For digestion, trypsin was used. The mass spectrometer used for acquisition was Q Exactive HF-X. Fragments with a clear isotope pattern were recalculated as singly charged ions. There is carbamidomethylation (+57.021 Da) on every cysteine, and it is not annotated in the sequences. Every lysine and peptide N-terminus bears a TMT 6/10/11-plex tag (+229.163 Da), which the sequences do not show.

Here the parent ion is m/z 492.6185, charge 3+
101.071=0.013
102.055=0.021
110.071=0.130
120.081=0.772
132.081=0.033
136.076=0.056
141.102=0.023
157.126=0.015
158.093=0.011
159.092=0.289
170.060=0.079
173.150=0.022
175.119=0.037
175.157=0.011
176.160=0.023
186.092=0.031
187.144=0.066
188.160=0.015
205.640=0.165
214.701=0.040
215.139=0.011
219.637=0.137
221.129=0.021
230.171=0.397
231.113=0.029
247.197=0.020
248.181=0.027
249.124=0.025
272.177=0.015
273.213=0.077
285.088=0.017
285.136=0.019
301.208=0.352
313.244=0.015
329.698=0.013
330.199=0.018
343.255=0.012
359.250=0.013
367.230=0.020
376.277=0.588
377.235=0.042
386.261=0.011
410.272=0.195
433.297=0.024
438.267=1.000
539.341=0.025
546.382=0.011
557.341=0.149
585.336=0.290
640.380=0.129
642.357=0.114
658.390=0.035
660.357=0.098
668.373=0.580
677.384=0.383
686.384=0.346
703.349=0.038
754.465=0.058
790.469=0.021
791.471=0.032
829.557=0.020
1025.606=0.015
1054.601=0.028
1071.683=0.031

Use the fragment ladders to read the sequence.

Precursor m/z 492.6185 at 3+ works out to 1474.834 Da neutral mass.

For the y series, read from the C-terminus and start from water plus a proton (19.018):
y1 376.277: +357.259 = K(+229.16)
y3 677.384: +301.107 = a gap that could be D + W
y4 790.469: +113.085 = L/I
From the last y ion to the whole peptide (MH+): 685.37 = an open gap

b series, N-terminal end first, starting from the mass of a proton (1.007):
b1 301.208: +300.201 = A with the terminal +229.16
b2 438.267: +137.059 = H
b3 585.336: +147.069 = F
b4 686.384: +101.048 = T

These singly charged ions give only part of the sequence: AHFTL(301.107 Da)K. L = Leu or Ile.

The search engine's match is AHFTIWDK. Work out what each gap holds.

301.107 Da is WD, whose residues add up to 301.106.
Its calculated mass is 1474.834 Da, and the precursor gives 1474.834.

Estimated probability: 0.99
Identified fragments: y1+ = 376.277; y3+ = 677.384; y4+ = 790.469; b1+ = 301.208; b2+ = 438.267; b2++ = 219.637; b3+ = 585.336; b4+ = 686.384; y1-NH3+ = 359.250; y3-NH3+ = 660.357; b4-H2O+ = 668.373; a1+ = 273.213; a2+ = 410.272; a3+ = 557.341; a4+ = 658.390; internal TI-CO = 187.144; internal TI = 215.139; internal FT-CO = 221.129; internal FT-H2O = 231.113; internal FT = 249.124; internal HF = 285.136; immonium H = 110.071; immonium F = 120.081; immonium W = 159.092; tag ion = 230.171